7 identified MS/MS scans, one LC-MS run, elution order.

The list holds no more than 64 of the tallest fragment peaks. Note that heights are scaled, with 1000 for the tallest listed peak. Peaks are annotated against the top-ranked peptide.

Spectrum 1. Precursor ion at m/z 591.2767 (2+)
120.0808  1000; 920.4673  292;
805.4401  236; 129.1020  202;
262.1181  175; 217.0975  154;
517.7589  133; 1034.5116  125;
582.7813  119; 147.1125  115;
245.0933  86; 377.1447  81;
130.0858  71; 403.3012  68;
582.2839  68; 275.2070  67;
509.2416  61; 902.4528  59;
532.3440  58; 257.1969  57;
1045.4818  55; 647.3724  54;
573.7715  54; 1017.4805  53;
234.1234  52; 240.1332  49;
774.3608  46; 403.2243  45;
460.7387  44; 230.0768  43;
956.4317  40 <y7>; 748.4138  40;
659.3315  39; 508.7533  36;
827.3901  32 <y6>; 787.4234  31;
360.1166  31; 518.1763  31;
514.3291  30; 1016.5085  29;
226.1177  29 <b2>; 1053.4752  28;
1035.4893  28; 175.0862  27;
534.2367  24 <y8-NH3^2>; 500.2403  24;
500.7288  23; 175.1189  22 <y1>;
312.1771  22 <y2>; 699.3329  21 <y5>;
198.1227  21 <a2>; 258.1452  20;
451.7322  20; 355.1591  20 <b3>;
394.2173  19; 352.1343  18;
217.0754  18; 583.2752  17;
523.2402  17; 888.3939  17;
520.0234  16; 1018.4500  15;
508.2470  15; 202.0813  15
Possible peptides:
1) PQEQYSHHR (very likely)
Modified residues: none
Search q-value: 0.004
Likely co-fragmented peptide: FNDGTDEKKK, charge 2, m/z 591.29; its peaks: 147.1125 = y1, 262.1181 = b2, 275.2070 = y2, 377.1447 = b3, 403.3012 = y3, 532.3440 = y4, 647.3724 = y5, 748.4138 = y6, 805.4401 = y7, 920.4673 = y8, 1034.5116 = y9

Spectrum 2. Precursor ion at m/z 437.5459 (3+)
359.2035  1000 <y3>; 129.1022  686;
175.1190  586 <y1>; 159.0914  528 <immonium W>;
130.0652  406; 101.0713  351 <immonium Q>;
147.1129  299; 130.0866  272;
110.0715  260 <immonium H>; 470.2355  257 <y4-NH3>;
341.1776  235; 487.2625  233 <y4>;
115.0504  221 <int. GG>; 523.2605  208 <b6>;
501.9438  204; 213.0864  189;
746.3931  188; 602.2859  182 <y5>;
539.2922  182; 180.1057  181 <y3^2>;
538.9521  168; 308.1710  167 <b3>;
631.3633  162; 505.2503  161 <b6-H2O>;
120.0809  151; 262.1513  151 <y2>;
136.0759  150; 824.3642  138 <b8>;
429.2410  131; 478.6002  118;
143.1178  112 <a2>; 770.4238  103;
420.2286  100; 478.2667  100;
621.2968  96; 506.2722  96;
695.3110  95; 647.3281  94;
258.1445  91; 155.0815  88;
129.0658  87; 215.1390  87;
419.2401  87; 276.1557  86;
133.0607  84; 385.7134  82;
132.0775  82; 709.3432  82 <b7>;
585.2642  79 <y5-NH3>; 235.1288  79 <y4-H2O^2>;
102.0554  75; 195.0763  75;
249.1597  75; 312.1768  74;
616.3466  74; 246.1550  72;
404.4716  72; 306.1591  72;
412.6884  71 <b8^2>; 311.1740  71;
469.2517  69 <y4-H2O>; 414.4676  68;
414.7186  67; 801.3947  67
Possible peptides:
1) VAHGGTWDQPSR (near certain)
Modified residues: none
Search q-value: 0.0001
Organism: Mus musculus

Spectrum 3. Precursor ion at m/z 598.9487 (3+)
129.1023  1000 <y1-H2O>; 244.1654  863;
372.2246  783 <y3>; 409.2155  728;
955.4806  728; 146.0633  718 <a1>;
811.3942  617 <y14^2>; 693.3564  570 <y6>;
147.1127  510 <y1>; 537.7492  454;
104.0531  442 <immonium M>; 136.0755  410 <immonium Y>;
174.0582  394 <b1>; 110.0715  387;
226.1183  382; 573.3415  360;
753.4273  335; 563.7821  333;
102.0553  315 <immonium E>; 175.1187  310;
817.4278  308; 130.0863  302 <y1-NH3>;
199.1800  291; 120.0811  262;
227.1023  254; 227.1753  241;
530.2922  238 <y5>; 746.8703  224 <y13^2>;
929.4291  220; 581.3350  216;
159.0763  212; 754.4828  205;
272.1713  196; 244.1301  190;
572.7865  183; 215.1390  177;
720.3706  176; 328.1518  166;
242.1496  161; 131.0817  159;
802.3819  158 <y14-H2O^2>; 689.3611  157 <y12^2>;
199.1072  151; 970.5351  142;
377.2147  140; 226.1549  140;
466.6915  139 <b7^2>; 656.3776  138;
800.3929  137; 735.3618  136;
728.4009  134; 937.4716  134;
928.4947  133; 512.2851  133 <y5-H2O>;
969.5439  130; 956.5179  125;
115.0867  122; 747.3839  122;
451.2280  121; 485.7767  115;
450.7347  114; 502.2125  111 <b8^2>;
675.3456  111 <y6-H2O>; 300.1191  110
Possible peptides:
1) [+42.0106]-MEDDRKDAVYGTPQK (near certain)
Modified residues: acetylation on the N-terminus
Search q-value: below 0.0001

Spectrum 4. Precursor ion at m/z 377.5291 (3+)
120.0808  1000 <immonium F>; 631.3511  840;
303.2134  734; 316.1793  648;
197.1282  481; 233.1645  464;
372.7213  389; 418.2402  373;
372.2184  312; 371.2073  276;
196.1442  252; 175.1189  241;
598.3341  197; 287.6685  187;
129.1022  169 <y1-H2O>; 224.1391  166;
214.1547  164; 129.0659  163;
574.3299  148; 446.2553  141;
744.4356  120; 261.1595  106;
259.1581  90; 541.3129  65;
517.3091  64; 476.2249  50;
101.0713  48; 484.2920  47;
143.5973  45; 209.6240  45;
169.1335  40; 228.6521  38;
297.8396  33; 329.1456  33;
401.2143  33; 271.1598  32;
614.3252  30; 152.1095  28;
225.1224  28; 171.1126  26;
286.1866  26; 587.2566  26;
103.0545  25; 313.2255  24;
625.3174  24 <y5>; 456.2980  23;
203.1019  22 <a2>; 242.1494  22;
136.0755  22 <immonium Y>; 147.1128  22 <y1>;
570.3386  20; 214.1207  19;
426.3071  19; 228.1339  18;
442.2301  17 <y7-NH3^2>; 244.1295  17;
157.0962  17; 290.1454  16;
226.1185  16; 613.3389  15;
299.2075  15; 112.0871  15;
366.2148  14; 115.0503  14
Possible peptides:
1) TEFKLDSYK (very likely)
Modified residues: none
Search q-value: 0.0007
Organism: Mus musculus
Likely co-fragmented peptide: QIFLGGVDKR, charge 3, m/z 378.22; its peaks: 175.1189 = y1, 242.1494 = b2, 303.2134 = y2, 418.2402 = y3, 517.3091 = y4, 574.3299 = y5, 631.3511 = y6, 744.4356 = y7

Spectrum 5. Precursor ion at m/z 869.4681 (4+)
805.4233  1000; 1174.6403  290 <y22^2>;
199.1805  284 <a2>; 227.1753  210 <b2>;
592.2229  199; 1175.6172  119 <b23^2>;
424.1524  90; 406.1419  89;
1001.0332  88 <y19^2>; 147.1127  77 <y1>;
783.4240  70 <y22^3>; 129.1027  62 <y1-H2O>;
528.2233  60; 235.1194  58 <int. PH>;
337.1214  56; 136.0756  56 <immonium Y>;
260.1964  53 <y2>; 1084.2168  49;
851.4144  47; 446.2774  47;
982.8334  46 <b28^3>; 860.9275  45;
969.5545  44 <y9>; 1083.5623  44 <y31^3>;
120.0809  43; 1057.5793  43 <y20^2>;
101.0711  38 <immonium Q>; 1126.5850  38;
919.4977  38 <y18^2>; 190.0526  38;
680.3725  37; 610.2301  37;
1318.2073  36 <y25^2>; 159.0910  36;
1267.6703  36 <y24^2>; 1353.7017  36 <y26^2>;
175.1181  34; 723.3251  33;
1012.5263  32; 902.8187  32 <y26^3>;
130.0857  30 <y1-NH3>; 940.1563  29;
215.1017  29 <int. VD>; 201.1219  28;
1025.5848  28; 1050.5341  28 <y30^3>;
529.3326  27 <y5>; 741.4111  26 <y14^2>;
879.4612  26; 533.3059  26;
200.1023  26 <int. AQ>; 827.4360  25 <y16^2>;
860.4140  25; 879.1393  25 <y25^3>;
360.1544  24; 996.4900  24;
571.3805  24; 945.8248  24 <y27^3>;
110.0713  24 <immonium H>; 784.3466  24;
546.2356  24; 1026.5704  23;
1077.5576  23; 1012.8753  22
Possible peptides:
1) IIVDAQEATSVPHIYAIGDVAEGRPELTPTAIK (near certain)
Modified residues: none
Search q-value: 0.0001
Organism: Mus musculus

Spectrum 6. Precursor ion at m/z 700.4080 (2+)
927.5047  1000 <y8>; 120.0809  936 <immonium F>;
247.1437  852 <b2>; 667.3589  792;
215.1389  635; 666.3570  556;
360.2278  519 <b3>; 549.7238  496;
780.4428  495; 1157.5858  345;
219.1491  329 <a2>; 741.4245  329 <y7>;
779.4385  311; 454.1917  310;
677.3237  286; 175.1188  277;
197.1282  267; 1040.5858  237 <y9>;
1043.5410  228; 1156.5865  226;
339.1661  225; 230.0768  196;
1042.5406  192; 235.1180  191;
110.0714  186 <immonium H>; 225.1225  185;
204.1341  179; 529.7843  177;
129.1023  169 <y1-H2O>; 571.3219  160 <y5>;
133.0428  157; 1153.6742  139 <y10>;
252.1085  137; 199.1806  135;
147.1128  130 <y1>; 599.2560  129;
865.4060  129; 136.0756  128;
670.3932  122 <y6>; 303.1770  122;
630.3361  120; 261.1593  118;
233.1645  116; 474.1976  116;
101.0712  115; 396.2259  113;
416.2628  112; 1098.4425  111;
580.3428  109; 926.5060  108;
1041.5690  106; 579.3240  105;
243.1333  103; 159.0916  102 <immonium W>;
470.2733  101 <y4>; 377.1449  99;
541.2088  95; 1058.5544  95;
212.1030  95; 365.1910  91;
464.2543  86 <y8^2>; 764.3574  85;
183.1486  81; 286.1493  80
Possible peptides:
1) VFLIWAVTHSVK (near certain)
Modified residues: none
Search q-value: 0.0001
Organism: Mus musculus
Likely co-fragmented peptide: ELNDFISYLQR, charge 2, m/z 699.36; its peaks: 175.1188 = y1, 243.1333 = b2, 303.1770 = y2, 416.2628 = y3, 579.3240 = y4, 666.3570 = y5, 779.4385 = y6, 926.5060 = y7

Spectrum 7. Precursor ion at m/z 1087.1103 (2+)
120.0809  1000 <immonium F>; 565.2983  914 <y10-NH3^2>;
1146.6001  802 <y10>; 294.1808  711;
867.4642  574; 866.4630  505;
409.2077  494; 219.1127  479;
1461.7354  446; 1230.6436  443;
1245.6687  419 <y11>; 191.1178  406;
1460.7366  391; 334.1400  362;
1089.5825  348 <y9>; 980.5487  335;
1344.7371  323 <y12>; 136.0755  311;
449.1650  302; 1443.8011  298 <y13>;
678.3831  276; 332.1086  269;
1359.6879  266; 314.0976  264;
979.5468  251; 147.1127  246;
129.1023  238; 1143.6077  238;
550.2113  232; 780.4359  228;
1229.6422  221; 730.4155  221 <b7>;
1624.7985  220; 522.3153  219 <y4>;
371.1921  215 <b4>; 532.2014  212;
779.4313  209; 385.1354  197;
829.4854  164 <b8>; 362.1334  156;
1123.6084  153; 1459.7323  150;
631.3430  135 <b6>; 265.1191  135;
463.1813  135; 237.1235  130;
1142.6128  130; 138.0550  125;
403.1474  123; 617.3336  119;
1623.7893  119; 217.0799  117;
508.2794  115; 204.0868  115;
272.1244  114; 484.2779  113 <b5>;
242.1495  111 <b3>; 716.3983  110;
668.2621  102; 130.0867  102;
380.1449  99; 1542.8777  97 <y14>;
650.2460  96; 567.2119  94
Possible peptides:
1) AGIEIFVVVVGPQVNEPHIR (near certain)
Modified residues: none
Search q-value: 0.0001
Organism: Mus musculus
Likely co-fragmented peptide: FADDTYTESYISTIGVDFK, charge 2, m/z 1086.50; its peaks: 147.1127 = y1, 219.1127 = b2, 294.1808 = y2, 334.1400 = b3, 409.2077 = y3, 449.1650 = b4, 508.2794 = y4, 550.2113 = b5, 678.3831 = y6, 779.4313 = y7, 866.4630 = y8, 979.5468 = y9, 1142.6128 = y10, 1229.6422 = y11, 1459.7323 = y13

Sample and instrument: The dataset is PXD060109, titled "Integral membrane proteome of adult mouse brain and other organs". Species of origin: Mus musculus. Recorded for this sample: genotype: wild type; material: bladder; extract: integral membrane fraction (carbonate-extracted); time: adult. The digesting enzyme was trypsin.